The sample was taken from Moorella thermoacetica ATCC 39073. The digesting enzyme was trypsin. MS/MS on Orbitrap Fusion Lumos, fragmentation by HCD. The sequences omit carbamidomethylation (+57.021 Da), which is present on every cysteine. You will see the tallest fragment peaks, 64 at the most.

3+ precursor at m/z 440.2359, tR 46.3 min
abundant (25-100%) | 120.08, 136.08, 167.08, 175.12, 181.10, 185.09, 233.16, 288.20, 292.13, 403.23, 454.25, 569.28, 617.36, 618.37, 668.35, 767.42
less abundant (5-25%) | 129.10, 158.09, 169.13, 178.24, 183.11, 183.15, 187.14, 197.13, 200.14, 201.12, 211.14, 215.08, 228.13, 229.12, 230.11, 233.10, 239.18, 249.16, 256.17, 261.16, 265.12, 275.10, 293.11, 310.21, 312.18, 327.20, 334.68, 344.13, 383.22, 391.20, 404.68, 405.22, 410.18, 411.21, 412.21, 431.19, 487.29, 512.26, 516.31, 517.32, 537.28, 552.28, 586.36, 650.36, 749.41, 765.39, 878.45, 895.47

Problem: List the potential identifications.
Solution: FIYQVVDAAHR
ID confidence: 99%

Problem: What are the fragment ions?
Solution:
120.08,Imm-F
136.08,Imm-Y
158.09,y1-NH3
175.12,y1
200.14,internal QV-CO
228.13,internal QV
233.16,a2
261.16,b2
292.13,internal YQ
312.18,y2
327.20,internal QVV
334.68,y6^2
383.22,y3
391.20,internal YQV
454.25,y4
569.28,y5
668.35,y6
749.41,y7-H2O
767.42,y7
878.45,y8-NH3
895.47,y8